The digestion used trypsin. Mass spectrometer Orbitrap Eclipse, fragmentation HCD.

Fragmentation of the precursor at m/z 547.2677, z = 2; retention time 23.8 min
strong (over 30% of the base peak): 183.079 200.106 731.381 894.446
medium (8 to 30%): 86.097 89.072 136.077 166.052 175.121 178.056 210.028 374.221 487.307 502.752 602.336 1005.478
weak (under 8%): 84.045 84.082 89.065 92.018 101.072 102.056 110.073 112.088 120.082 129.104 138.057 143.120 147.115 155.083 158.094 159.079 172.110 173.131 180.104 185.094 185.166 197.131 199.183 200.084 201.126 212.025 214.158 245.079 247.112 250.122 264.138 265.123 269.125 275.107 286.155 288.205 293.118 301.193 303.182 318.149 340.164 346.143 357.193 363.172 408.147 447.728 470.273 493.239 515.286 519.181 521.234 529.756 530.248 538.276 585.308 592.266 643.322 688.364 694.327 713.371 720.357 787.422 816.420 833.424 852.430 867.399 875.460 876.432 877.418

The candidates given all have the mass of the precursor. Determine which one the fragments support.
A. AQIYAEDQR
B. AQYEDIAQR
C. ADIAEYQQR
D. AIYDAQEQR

Selected: B, AQYEDIAQR. In terms of matched b and y ions, the counts are 5 for A, 10 for B, 2 for C and 2 for D.

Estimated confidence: firm, 99%
Fragment matches: y1 175.12, y2 303.18, y3 374.22, y4 487.31, y5 602.34, y6 731.38, y7 894.45, y7 2+ 447.73, b2 200.11, b3 363.17, y1-NH3 158.09, y2-NH3 286.16, y3-NH3 357.19, y5-NH3 585.31, y6-H2O 713.37, y7-H2O 876.43, y7-NH3 877.42, y8-NH3 1005.48, y8-H2O 2+ 502.75, b2-NH3 183.08, b3-NH3 346.14, a2 172.11, precursor-H2O 2+ 538.28, int. ED 245.08, int. YE-CO 265.12, int. YE-H2O 275.11, int. YE 293.12, int. YED 408.15, int. YEDI 521.23, E-H2O immonium 84.05, L/I immonium 86.10, Q immonium 101.07, E immonium 102.06, R-NH3 immonium 112.09, Y immonium 136.08